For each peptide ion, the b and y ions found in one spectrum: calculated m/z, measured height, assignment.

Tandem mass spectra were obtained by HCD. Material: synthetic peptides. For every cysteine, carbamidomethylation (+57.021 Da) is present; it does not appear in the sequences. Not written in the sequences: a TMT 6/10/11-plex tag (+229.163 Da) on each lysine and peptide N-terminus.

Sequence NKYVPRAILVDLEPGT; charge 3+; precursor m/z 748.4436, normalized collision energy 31
177.087 [2] "y2"
274.140 [54] "y3"
700.943 [1] "b8++"
757.485 [3] "b9++"
807.019 [4] "b10++"
864.534 [33] "b3"
921.074 [15] "b12++"
963.603 [2] "b4"
985.596 [100] "b13++"

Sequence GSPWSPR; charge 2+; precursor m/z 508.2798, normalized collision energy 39
175.119 [54] "y1"
272.172 [46] "y2"
287.192 [22] "b1"
321.672 [3] "y5++"
359.204 [13] "y3"
374.224 [100] "b2"
471.276 [6] "b3"
545.283 [6] "y4"
642.336 [35] "y5"
657.356 [63] "b4"
729.368 [11] "y6"
744.388 [76] "b5"

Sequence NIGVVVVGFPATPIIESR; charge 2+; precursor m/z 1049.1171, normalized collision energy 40
175.119 [21] "y1"
262.151 [41] "y2"
344.213 [100] "b1"
391.194 [5] "y3"
457.297 [34] "b2"
504.278 [6] "y4"
514.319 [87] "b3"
613.387 [84] "b4"
617.362 [2] "y5"
712.456 [70] "b5"
714.414 [22] "y6"
811.524 [38] "b6"
815.462 [5] "y7"
886.499 [3] "y8"
910.592 [14] "b7"
967.614 [20] "b8"
983.552 [31] "y9"
1114.682 [9] "b9"
1130.620 [7] "y10"
1187.642 [30] "y11"
1286.710 [22] "y12"
1385.779 [20] "y13"
1484.847 [17] "y14"
1583.916 [4] "y15"
1640.937 [17] "y16"
1754.021 [6] "y17"
1923.115 [2] "b17"

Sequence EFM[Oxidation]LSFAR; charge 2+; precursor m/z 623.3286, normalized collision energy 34
175.119 [100] "y1"
246.156 [7] "y2"
359.213 [62] "b1"
393.224 [8] "y3"
480.257 [9] "y4"
506.281 [16] "b2"
593.341 [13] "y5"
653.317 [12] "b3"
740.376 [2] "y6"
766.401 [6] "b4"
853.433 [10] "b5"
887.444 [5] "y7"
1000.501 [6] "b6"
1071.538 [4] "b7"

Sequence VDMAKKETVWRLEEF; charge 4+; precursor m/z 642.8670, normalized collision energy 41
166.086 [72] "y1"
295.129 [4] "y2"
329.239 [34] "b1"
444.266 [100] "b2"
454.291 [6] "b6+++"
497.305 [34] "b7+++"
502.304 [17] "b5++"
530.988 [30] "b8+++"
564.011 [68] "b9+++"
575.306 [17] "b3"
626.037 [26] "b10+++"
641.708 [4] "y11+++"
646.343 [11] "b4"
665.387 [6] "y12+++"
693.357 [9] "y5"
709.068 [34] "y13+++"
747.410 [11] "y14+++"
783.430 [9] "y10++"
845.512 [6] "b9++"
879.436 [11] "y6"
978.504 [9] "y7"
1079.552 [19] "y8"
1120.611 [15] "y14++"
1208.595 [9] "y9"

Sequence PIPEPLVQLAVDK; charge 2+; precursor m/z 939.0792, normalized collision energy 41
327.223 [13] "b1"
376.276 [92] "y1"
440.307 [100] "b2"
491.303 [26] "y2"
590.371 [19] "y3"
661.408 [25] "y4"
666.402 [35] "b4"
763.455 [4] "b5"
774.492 [16] "y5"
876.539 [16] "b6"
902.551 [13] "y6"
975.608 [8] "b7"
1001.619 [8] "y7"
1103.666 [8] "b8"
1114.703 [2] "y8"
1211.756 [15] "y9"
1216.750 [4] "b9"
1287.787 [2] "b10"
1340.799 [1] "y10"
1386.856 [1] "b11"
1437.851 [10] "y11"
1501.883 [1] "b12"

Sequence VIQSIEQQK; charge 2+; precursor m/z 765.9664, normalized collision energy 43
329.239 [100] "b1"
376.276 [33] "y1"
442.323 [33] "b2"
504.334 [14] "y2"
570.381 [23] "b3"
632.393 [10] "y3"
657.413 [16] "b4"
761.435 [7] "y4"
770.497 [4] "b5"
874.520 [2] "y5"
899.540 [4] "b6"
961.552 [2] "y6"
1027.599 [1] "b7"

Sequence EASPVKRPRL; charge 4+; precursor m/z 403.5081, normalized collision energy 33
359.213 [50] "b1"
365.583 [8] "y7+++"
385.256 [42] "y3"
409.592 [17] "b7+++"
418.273 [42] "y9+++"
430.250 [100] "b2"
441.943 [17] "b8+++"
517.282 [83] "b3"
547.872 [8] "y7++"
626.906 [8] "y9++"

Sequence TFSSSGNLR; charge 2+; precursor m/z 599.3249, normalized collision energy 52
175.119 [100] "y1"
288.203 [10] "y2"
331.218 [41] "b1"
402.246 [2] "y3"
459.267 [6] "y4"
478.286 [30] "b2"
546.299 [5] "y5"
565.318 [20] "b3"
633.331 [4] "y6"
652.350 [12] "b4"
720.363 [7] "y7"
739.382 [10] "b5"
796.404 [9] "b6"
867.432 [4] "y8"
910.447 [5] "b7"